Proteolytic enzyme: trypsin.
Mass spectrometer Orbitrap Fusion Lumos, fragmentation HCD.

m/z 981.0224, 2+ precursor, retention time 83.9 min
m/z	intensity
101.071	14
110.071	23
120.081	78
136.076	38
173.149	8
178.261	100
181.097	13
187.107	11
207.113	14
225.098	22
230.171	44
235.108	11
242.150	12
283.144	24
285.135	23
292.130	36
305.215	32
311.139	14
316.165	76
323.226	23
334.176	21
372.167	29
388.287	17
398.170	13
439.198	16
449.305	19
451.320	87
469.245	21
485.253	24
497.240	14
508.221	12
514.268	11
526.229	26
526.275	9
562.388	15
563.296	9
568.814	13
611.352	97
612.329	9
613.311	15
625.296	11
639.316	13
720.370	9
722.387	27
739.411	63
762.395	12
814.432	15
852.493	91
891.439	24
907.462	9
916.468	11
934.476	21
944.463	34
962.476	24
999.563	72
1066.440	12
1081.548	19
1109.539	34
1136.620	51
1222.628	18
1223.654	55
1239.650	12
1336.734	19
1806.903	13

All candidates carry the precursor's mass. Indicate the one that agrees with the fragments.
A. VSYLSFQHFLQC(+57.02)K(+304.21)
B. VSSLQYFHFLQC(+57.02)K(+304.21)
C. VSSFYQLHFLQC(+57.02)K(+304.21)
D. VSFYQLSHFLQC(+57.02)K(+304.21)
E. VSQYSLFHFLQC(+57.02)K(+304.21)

VSFYQLSHFLQC(+57.02)K(+304.21), option D.

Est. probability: 0.99
Marked peaks: 451.320 y1, 611.352 y2, 739.411 y3, 852.493 y4, 999.563 y5, 1136.620 y6, 568.814 y6^2+, 1223.654 y7, 612.329 y7^2+, 1336.734 y8, 814.432 y10^2+, 187.107 b2, 334.176 b3, 497.240 b4, 625.296 b5, 962.476 b8, 1109.539 b9, 1222.628 b10, 722.387 y3-NH3, 316.165 b3-H2O, 720.370 b6-H2O, 944.463 b8-H2O, 469.245 a4, 934.476 a8, 1081.548 a9, 207.113 SF-CO internal, 225.098 SH internal, 235.108 SF internal, 242.150 QL internal, 283.144 FY-CO internal, 285.135 HF internal, 292.130 YQ internal, 311.139 FY internal, 372.167 SHF internal, 398.170 SFY internal, 439.198 FYQ internal, 485.253 LSHF internal, 526.229 SFYQ internal, 526.275 HFLQ internal, 101.071 Q immonium, 110.071 H immonium, 120.081 F immonium, 136.076 Y immonium, 305.215 cleaved tag